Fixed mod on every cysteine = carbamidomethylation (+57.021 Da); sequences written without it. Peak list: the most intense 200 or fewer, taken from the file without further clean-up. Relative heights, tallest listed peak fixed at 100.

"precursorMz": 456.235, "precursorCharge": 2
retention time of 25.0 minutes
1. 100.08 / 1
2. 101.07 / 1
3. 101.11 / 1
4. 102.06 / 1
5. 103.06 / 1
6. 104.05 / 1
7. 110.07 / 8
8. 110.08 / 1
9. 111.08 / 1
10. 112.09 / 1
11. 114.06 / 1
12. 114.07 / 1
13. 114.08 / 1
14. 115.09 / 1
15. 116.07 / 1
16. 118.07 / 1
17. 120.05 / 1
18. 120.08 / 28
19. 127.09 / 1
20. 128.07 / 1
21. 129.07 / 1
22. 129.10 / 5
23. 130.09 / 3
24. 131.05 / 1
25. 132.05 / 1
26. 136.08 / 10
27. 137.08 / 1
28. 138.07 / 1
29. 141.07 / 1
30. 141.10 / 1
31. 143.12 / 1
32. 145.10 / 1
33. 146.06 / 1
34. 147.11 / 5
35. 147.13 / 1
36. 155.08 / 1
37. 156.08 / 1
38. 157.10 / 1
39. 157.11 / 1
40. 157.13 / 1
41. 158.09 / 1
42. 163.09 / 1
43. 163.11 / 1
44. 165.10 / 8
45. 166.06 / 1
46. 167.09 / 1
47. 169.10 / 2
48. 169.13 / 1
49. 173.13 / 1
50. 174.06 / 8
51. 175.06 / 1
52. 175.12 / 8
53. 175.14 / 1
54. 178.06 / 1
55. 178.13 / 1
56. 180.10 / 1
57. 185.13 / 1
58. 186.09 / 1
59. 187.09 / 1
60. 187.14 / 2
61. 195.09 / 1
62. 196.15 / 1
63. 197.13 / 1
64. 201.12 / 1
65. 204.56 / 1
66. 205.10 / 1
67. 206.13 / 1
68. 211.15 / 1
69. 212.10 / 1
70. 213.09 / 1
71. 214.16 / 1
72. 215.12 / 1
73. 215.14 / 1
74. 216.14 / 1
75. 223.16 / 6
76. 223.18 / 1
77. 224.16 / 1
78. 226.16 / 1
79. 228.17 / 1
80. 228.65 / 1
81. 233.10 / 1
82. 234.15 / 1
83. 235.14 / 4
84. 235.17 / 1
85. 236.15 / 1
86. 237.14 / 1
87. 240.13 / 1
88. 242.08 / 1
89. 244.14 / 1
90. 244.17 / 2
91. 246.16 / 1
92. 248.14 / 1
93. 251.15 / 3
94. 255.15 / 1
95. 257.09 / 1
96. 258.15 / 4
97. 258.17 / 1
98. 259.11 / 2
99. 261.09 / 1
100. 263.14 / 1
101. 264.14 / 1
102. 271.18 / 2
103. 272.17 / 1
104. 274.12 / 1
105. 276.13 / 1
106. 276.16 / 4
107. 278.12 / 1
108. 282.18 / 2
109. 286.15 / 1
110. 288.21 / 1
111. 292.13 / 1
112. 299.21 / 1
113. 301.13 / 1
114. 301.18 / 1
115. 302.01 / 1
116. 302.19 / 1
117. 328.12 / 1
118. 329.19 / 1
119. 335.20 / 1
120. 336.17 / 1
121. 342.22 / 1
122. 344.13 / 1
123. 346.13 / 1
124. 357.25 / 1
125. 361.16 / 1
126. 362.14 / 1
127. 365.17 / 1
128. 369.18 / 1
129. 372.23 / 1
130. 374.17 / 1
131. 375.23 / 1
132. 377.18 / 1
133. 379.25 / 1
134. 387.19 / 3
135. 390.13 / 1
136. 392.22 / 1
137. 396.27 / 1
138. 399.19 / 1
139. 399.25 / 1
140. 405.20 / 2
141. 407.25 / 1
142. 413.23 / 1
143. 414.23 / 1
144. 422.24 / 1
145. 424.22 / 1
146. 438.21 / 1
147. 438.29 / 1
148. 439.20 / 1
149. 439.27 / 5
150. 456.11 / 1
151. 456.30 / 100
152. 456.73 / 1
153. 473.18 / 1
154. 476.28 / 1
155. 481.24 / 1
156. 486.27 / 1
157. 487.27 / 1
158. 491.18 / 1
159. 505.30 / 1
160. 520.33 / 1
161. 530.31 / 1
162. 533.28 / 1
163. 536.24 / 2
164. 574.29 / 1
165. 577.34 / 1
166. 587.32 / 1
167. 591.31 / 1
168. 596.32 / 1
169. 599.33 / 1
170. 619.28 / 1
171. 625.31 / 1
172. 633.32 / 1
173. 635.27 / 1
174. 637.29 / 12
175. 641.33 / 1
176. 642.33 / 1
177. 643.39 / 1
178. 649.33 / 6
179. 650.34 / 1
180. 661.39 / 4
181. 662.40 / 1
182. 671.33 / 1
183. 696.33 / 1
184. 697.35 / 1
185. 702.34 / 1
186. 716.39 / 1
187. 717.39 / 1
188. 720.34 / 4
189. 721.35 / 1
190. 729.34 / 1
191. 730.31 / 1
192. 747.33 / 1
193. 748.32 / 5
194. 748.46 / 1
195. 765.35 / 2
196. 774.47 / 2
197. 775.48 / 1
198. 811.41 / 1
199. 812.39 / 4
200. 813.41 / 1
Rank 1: VYYNAGPK
Confidence: 0.99
Calculated mass: 910.4549 Da | Matched intensity: 15% | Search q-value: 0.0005 | Protein: Protein SCO2 homolog, mitochondrial (SCO2, O43819) | Protein positions: 207-214 | Protein's organism: Homo sapiens | Precursor neutral mass: 910.455 Da | Residues whose order the peaks leave open: none
Peak labels: 101.11 immonium K, 129.10 y1-H2O, 130.09 y1-NH3, 136.08 immonium Y, 137.08 immonium Y 13C, 147.11 y1, 226.16 y2-H2O, 235.14 a2, 236.15 a2 13C, 244.17 y2, 263.14 b2, 301.18 y3, 372.23 y4, 486.27 y5, 487.27 y5 13C, 649.33 y6, 650.34 y6 13C, 747.33 b7-H2O, 748.32 b7-NH3, 765.35 b7, 812.39 y7

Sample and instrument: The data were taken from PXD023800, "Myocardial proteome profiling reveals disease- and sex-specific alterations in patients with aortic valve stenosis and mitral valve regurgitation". The sample comes from Homo sapiens. Left ventricular myocardial biopsies from patients with aortic valve stenosis, mitral valve regurgitation and healthy donor hearts were profiled by label-free proteomics to find disease- and sex-specific protein changes. Individual samples were measured on an Orbitrap Fusion, and a pooled reference peptide mix from all groups was measured on a Q Exactive HF-X. Conditions of this sample: run type: pooled QC; method: Q Exactive HF-X, label-free data-dependent acquisition, unfractionated. Proteins were subjected to digestion with trypsin. Dissociation method: HCD.